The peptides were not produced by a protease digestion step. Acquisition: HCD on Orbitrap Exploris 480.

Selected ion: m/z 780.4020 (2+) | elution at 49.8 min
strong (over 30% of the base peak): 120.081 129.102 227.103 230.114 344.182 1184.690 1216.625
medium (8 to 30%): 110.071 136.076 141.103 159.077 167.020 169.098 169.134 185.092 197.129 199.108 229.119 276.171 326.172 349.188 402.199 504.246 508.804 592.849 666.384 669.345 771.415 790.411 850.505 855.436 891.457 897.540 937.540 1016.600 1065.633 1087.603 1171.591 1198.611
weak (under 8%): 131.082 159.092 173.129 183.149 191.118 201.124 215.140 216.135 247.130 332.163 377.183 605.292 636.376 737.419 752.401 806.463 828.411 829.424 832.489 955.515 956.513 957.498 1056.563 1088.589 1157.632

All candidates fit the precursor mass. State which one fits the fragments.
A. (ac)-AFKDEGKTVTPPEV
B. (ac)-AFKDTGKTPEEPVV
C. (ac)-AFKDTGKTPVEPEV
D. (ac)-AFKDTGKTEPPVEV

C, namely (ac)-AFKDTGKTPVEPEV. Matching b and y ions: 6 for A, 8 for B, 11 for C and 9 for D.

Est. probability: 99%
Interpreted peaks: immonium F at 120.081, y2-18 at 229.119, y2 at 247.130, y3-18 at 326.172, y3 at 344.182, KDTG internal at 402.199, b4 at 504.246, b5 at 605.292, y6 at 669.345, b7 at 790.411, b8 at 891.457, y9 at 955.515, y9 iso1 at 956.513, y10 at 1056.563, y11 at 1171.591, b11-18 at 1198.611, b11 at 1216.625